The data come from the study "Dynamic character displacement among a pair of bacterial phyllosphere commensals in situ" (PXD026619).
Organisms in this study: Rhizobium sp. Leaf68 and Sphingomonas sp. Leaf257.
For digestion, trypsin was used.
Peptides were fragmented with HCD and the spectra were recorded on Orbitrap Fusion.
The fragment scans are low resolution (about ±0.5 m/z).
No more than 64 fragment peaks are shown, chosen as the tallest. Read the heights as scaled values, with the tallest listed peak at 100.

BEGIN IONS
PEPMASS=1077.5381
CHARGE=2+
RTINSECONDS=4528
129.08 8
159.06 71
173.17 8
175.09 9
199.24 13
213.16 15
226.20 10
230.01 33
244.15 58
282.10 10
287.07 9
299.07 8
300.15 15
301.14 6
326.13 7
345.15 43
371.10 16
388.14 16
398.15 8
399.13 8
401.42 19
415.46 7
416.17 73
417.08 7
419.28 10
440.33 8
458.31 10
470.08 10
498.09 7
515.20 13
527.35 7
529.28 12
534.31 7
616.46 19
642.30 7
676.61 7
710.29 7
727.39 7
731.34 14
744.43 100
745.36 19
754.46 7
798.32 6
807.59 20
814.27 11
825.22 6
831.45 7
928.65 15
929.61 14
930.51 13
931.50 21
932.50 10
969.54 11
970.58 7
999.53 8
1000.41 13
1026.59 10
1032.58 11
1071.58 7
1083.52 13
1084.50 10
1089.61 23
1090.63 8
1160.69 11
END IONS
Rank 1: IVSITENGADAGGPQPPMMLR
ID confidence: more likely than not
Other possibilities: IVSITENGADAGGPQPPMMIR (less likely)
Measured neutral mass: 2153.062 Da
Marked peaks under the best match: y6 at 744.43 | y6 iso1 at 745.36 | b3 at 300.15 | b2 at 213.16 | y10 at 1083.52 | b10 at 1000.41 | b8 at 814.27 | y8 at 969.54 | b3-H2O at 282.10 | y9 at 1026.59 | y10 iso1 at 1084.50 | y3 at 419.28 | y1 at 175.09 | y8 iso1 at 970.58 | y6-NH3 at 727.39 | b11 at 1071.58